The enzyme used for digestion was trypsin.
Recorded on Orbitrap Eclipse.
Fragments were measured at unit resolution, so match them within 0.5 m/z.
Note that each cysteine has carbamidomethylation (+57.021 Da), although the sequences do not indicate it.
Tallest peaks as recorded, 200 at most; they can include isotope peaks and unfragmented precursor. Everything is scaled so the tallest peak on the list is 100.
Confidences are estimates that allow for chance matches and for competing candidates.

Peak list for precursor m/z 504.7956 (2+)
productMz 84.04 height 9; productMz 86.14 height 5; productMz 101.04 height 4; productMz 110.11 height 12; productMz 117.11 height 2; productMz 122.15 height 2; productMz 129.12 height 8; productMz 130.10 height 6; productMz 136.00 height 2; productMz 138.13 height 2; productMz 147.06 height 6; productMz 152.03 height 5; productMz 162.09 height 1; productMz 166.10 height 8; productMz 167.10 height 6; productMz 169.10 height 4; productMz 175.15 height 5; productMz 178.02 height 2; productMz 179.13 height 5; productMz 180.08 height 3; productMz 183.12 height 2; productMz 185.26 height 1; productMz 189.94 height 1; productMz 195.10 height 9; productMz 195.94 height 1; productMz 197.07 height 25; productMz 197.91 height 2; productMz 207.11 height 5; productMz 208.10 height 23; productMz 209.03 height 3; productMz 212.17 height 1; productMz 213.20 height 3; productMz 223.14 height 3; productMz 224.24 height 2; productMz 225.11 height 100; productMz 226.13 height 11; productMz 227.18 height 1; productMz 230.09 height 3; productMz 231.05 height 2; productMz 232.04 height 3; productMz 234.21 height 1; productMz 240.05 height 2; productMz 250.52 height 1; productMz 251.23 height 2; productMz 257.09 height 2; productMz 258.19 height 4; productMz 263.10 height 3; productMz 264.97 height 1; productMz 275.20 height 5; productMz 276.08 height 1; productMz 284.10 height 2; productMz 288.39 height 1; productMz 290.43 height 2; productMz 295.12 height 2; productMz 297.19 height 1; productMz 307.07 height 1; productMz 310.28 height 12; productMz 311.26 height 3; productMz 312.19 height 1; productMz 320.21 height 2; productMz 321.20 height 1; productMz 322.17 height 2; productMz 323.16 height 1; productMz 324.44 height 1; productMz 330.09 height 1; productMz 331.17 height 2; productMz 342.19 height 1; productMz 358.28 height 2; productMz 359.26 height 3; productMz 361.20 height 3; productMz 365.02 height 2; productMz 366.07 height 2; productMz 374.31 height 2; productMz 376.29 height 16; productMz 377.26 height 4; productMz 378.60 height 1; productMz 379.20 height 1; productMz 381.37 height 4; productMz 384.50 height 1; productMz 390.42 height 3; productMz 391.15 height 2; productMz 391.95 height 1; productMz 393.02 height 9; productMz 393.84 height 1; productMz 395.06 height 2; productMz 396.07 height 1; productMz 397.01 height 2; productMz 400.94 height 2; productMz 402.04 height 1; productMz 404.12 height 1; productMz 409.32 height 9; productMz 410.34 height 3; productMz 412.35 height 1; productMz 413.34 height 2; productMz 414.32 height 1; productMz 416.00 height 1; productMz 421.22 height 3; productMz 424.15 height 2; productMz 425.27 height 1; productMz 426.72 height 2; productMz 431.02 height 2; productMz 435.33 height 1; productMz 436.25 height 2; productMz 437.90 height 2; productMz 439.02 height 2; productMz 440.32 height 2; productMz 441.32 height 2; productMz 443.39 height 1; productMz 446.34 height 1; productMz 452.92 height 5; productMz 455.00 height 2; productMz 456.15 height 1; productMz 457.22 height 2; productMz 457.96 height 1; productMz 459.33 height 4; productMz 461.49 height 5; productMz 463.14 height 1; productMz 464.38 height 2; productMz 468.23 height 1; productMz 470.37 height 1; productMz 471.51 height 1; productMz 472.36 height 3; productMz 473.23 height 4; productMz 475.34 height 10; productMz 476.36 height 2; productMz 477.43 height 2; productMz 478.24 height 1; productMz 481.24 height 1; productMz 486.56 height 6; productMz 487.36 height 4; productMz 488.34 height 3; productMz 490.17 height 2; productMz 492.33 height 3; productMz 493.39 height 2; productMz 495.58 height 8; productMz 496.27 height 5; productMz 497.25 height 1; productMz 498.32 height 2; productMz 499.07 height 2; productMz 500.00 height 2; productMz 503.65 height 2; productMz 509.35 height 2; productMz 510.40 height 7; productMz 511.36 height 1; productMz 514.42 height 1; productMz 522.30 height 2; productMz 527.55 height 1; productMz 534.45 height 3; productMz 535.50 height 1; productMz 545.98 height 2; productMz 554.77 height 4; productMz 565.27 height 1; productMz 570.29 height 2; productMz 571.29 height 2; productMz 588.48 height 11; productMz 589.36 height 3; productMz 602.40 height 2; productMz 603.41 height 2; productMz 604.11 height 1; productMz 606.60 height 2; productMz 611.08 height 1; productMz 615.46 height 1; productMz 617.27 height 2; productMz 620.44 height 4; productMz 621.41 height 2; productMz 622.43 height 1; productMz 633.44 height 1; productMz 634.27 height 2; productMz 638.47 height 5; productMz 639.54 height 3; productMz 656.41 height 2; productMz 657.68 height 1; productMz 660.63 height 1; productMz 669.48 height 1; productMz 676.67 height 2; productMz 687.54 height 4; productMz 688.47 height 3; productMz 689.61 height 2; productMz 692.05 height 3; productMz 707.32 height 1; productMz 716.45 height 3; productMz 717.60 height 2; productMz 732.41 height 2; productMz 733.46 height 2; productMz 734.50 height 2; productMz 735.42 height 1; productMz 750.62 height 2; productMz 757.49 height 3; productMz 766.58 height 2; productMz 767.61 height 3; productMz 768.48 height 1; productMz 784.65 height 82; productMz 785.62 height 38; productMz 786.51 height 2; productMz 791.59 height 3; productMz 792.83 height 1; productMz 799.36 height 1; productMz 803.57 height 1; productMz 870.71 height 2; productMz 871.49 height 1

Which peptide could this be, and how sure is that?
SHPVLVTQK
Probability correct: 99%

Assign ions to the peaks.
- 225.11: b2
- 784.65: y7
- 785.62: y7 M+1
- 197.07: a2
- 208.10: b2-NH3
- 376.29: y3
- 110.11: Imm-H
- 588.48: y5
- 475.34: y4
- 393.02: y7 2+
- 129.12: y1-H2O
- 275.20: y2
- 86.14: Imm-L/I
- 207.11: b2-H2O
- 687.54: y6
- 377.26: y3 M+1
- 258.19: y2-NH3
- 716.45: b7-H2O
- 589.36: y5 M+1
- 534.45: b5
- 421.22: b4
- 359.26: y3-NH3
- 476.36: y4 M+1
- 766.58: y7-H2O
- 358.28: y3-H2O
- 322.17: b3
- 717.60: b7-H2O M+1
- 535.50: b5 M+1

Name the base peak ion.
What appears at m/z 225.11 is b2, namely the first 2 residues (SH), charge 1+.

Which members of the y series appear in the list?
y2, y3, y4, y5, y6 and y7.